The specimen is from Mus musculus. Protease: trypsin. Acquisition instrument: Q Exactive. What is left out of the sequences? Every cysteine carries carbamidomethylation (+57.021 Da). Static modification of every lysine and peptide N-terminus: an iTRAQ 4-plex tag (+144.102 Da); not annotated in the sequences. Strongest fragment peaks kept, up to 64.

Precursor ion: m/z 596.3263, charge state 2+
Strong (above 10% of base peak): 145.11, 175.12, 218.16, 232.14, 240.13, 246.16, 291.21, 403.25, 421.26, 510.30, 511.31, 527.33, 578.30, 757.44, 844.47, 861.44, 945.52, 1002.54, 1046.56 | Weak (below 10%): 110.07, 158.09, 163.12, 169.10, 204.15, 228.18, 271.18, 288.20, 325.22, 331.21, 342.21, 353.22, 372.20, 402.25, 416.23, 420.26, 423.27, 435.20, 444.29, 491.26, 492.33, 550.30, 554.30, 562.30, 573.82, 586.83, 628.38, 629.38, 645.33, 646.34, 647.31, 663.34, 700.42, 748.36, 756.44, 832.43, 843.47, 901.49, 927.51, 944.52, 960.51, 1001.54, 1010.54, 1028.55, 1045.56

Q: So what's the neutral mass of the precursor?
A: 1190.638 Da; that is (m/z − 1.00728) times 2.

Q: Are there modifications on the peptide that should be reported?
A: No modification to report.

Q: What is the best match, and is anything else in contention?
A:
1) SVLTSQQER (0.98)

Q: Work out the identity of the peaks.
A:
175.12,y1
145.11,whole tag
527.33,b4-18
232.14,b1
861.44,y7
748.36,y6
960.51,y8
158.09,y1-17
331.21,b2
647.31,y5
444.29,b3
204.15,a1